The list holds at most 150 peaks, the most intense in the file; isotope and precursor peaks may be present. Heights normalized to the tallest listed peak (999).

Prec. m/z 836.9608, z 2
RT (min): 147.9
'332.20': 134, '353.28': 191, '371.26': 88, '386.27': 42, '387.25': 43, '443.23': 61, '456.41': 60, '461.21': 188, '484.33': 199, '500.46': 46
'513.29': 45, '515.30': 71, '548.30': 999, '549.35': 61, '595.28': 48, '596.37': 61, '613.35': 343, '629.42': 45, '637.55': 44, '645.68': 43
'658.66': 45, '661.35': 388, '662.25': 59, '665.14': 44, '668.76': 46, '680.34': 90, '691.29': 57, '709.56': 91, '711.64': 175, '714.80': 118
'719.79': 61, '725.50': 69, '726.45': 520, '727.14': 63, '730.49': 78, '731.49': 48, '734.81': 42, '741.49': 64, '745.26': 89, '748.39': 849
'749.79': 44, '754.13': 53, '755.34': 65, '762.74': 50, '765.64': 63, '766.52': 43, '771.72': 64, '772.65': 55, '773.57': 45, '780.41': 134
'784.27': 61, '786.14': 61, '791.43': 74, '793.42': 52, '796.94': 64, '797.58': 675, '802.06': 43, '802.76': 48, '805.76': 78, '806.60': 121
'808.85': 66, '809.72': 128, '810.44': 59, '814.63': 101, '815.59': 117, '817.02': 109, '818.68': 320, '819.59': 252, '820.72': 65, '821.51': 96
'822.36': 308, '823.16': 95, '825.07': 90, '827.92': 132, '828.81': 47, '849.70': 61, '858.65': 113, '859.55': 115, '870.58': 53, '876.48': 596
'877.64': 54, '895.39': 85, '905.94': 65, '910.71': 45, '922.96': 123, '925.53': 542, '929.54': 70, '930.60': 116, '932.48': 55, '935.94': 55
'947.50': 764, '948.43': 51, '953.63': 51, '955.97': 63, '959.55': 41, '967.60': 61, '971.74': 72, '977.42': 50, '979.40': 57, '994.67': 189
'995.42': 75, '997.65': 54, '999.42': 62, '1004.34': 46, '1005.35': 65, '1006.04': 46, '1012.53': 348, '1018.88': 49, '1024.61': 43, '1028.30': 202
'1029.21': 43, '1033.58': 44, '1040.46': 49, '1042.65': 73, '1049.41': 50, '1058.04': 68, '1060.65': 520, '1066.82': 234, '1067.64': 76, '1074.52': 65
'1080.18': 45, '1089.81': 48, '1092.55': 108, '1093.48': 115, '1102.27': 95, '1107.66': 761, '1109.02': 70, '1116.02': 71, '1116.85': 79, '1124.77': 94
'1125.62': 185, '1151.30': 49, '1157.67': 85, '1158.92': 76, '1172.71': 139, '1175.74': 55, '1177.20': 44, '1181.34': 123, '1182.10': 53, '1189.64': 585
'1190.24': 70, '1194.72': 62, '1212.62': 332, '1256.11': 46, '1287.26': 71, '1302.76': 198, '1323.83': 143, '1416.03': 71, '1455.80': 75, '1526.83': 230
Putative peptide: [Carbamidomethyl]-LSLIELAQSISENAK
Est. probability: 70%
Also possible: something else - 30%
Interpreted peaks:
- 332.20: y3
- 461.21: y4
- 548.30: y5
- 661.35: y6
- 748.39: y7
- 876.48: y8
- 947.50: y9
- 1060.65: y10
- 1189.64: y11
- 1302.76: y12
- 371.26: b3
- 484.33: b4
- 613.35: b5
- 726.45: b6
- 797.58: b7
- 925.53: b8
- 1012.53: b9
- 1125.62: b10
- 1212.62: b11
- 1455.80: b13
- 1526.83: b14
- 443.23: y4-H2O
- 730.49: y7-H2O
- 929.54: y9-H2O
- 1042.65: y10-H2O
- 353.28: b3-H2O
- 994.67: b9-H2O
- 1107.66: b10-H2O
- 1194.72: b11-H2O
- 1323.83: b12-H2O
- 456.41: a4
- 827.92: parent-H2O++
- 549.35: y5 13C
- 662.25: y6 13C
- 877.64: y8 13C
- 948.43: y9 13C

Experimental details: Derived from Bacillus subtilis subsp. subtilis str. 168. Recorded for this sample: strain: 168 trp+; material: cells; extract: Lys-C digest; method: LTQ Orbitrap Elite, CID. The peptide ions were fragmented by CID. Low-resolution MS/MS; allow 0.5 m/z on fragment masses.